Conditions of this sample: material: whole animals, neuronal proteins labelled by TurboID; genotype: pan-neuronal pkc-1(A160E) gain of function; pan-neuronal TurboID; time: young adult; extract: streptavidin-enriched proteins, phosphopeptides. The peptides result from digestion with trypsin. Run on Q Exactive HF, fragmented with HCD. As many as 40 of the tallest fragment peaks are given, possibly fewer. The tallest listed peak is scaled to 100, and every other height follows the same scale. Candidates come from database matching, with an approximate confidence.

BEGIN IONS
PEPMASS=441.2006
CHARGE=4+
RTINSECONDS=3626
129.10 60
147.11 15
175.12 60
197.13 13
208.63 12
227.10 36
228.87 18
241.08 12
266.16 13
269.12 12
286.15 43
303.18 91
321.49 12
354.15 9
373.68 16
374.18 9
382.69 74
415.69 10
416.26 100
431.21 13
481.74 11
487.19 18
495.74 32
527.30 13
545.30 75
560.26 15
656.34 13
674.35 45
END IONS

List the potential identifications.
HKEGS(+79.97)KDPEEELQR
Certainty: 99%

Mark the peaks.
- y(1) +R, 175.12
- y(2) +Q, 303.18
- y(3) +L, 416.26
- y(3)++, 208.63
- y(4) +E, 545.30
- y(5) +E, 674.35
- b(2) +HK, 266.16
- y(2)-NH3, 286.15
- y(4)-H2O, 527.30
- y(5)-H2O, 656.34
- b(7)-H3PO4++, 382.69
- b(8)-H3PO4++, 431.21
- b(9)-H3PO4++, 495.74
- b(10)-H3PO4++, 560.26
- internal PE, 227.10

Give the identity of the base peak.
The peak at m/z 416.26 is y(3): the last 3 residues (LQR), charge 1+.

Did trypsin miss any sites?
The sequence shows 2: after K2 and K6.

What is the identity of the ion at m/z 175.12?
m/z 175.12 is y(1): the last residue (R), charge 1+.

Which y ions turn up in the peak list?
y1, y2, y3, y4 and y5.